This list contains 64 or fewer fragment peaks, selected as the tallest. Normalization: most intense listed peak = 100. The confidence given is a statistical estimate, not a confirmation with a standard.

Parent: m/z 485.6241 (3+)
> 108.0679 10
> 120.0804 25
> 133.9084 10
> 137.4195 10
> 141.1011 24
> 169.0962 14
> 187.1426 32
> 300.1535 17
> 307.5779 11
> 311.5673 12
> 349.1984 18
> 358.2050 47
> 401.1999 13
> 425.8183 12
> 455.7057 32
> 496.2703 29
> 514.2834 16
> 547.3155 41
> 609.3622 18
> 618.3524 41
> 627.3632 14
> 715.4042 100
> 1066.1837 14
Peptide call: TLLDALIPASTALR
Certainty: fairly confident, 90%
Mods: none
Formula: C65H115N17O20
Monoisotopic mass: 1453.8504 Da
From protein: 3,4-dihydroxy-2-butanone kinase (AXG93_3415s1380, A0A176WEB1)
Taxon: Marchantia polymorpha
Neutral mass: 1453.850 Da
Order taken from the database: T1-A5, S10-R14
Annotation:
mz,ion
547.3155,y5
618.3524,y6
715.4042,y7
358.2050,y7++
514.2834,b5
627.3632,b6
349.1984,y7-H2O++
496.2703,b5-H2O
609.3622,b6-H2O
187.1426,a2
141.1011,internal PA-CO
169.0962,internal PA
300.1535,internal LDA

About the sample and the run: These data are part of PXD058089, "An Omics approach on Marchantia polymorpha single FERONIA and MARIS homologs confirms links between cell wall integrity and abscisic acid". The sample comes from Marchantia polymorpha. Sample conditions: run type: fraction series; material: thallus with rhizoids; pooled conditions: Tak-1, Tak-2, Mpfer-1, Mpmri-1; extract: strong cation exchange fractionation; fraction: SCX fraction 6. Cleaved with trypsin. The instrument was Q Exactive Plus, and the fragmentation method was HCD.